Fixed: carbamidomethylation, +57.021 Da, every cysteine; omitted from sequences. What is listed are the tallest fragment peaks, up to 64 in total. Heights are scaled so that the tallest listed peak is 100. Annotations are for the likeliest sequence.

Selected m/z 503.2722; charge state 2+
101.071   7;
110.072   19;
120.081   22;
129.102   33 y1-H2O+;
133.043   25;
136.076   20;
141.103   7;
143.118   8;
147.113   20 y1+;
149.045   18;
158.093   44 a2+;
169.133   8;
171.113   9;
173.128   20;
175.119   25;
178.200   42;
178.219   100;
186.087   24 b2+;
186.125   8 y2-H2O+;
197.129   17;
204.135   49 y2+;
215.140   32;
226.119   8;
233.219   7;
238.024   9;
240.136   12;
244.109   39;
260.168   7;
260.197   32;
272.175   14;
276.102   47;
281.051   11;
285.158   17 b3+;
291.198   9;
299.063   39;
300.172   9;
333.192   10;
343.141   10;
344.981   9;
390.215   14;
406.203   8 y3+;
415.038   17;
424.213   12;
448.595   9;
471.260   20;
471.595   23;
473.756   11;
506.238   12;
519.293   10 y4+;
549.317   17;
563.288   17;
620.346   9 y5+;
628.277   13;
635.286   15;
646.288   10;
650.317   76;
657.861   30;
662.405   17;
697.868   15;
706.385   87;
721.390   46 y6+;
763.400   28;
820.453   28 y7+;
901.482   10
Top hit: NAVTTLW(ox)GK (65%); else anything else (35%)

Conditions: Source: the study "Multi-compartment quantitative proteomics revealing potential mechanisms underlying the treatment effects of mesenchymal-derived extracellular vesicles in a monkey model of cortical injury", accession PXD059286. Species of origin: Macaca mulatta. Sample conditions: material: depleted plasma; health: cortical injury of primary motor cortex; time: 14 days after injury (before second infusion). Cleavage enzyme: trypsin. Run on Orbitrap Fusion Lumos, fragmented with HCD.